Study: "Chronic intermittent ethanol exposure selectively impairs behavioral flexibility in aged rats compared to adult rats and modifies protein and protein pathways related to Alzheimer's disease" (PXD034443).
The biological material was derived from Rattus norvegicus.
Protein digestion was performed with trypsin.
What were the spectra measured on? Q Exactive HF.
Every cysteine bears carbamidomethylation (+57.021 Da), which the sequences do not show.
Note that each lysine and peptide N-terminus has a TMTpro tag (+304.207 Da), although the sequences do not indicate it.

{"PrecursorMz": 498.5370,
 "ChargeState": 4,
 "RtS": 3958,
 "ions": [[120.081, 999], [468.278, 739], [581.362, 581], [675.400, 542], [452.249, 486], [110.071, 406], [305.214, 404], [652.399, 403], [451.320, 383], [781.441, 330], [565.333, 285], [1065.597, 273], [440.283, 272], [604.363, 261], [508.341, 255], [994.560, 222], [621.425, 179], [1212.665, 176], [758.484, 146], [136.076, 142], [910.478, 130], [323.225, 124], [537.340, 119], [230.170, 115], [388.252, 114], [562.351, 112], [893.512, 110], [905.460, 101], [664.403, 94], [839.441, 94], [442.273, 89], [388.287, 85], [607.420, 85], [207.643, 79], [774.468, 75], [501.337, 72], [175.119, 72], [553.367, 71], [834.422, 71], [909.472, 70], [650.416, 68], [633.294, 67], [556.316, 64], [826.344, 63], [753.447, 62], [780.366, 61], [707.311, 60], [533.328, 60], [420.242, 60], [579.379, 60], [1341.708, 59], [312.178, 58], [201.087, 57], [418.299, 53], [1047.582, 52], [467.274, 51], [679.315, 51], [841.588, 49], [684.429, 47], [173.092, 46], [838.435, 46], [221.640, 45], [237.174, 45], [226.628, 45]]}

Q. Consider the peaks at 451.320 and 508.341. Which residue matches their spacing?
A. For a gap of 57.021, the match is glycine (G), with residue mass 57.021.

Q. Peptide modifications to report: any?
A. Yes, it bears oxidation on M1.

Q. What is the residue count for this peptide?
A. Number of residues: 12.

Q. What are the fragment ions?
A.
451.320 → y(1)
508.341 → y(2)
621.425 → y(3)
758.484 → y(4)
452.249 → b(1)
565.333 → b(2)
664.403 → b(3)
468.278 → y(6)-NH3++
501.337 → b(2)-CH4SO
537.340 → a(2)
110.071 → imm(H)
305.214 → whole tag

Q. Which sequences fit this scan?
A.
1. M[+15.9949]IVIMMGHHLGK | 0.99

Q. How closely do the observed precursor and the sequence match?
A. With a calculated m/z of 498.5367, the error comes to +0.7 ppm.

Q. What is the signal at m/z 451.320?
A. Peak m/z 451.320 -> y(1): the last residue (K), charge 1+.

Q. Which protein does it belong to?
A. Globin a1 (Hbb-b1, Q62669), residues 110 to 121 (shared; other genes: 3).